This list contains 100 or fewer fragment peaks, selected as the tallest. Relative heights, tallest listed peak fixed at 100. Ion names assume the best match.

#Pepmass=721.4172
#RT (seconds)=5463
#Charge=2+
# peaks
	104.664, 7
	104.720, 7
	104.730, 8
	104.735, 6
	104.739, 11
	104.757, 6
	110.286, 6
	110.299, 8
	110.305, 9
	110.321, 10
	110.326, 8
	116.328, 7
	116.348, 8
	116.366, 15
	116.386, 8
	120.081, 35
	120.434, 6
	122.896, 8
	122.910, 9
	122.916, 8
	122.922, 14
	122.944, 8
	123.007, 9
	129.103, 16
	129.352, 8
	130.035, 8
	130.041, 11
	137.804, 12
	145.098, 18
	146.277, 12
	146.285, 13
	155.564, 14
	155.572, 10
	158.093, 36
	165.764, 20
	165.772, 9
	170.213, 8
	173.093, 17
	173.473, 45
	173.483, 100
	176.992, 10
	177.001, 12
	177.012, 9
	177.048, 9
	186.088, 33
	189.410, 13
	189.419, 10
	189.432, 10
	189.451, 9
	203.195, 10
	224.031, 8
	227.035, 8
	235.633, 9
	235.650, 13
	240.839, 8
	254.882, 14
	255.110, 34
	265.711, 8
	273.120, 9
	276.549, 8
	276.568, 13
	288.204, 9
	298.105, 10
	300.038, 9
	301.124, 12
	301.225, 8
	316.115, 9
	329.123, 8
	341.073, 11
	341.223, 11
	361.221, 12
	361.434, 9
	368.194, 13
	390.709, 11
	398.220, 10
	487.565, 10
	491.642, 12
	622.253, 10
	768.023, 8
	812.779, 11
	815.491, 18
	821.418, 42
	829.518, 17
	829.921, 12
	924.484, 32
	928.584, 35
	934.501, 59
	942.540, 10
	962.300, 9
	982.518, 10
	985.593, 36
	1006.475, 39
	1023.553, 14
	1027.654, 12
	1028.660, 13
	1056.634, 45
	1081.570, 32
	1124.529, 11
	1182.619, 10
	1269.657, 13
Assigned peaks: 815.49: y7; 985.59: y9; 1056.63: y10; 186.09: b2; 273.12: b3; 129.10: y1-H2O; 255.11: b3-H2O; 368.19: b4-H2O; 158.09: a2
Suggested sequence: NASIAGLEVVLVEK
Confidence in the match: fairly confident
Mods: none
Theoretical neutral mass: 1440.8188 Da
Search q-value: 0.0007
Looks chimeric with: TASTFLQEFELR (2+, m/z 721.37): 173.09: b2; 288.20: y2; 821.42: y6; 934.50: y7; 1081.57: y8; 1182.62: y9; 1269.66: y10

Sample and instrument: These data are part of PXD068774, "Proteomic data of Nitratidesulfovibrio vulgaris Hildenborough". The biological material was derived from Nitratidesulfovibrio vulgaris str. Hildenborough. The study examines how the sulfonamide antibiotic sulfamethoxazole (SMX) affects the physiology and proteome of the sulfate-reducing bacterium Nitratidesulfovibrio vulgaris Hildenborough, which transforms SMX anaerobically. Triplicate cultures grown on hydrogen plus acetate with sulfate, with or without 100 µM SMX, and SMX cultures grown with lactate and sulfate were harvested in stationary phase for label-free shotgun proteomics. Experimental condition: strain: Hildenborough DSM 644; material: whole cell pellet; treatment: no sulfamethoxazole; dose: 0 µM; medium: hydrogen, acetate, sulfate; time: day 31, late stationary phase; extract: tryptic digest of crude extract. The peptides result from digestion with trypsin. Spectra from Orbitrap Fusion, fragmentation method HCD.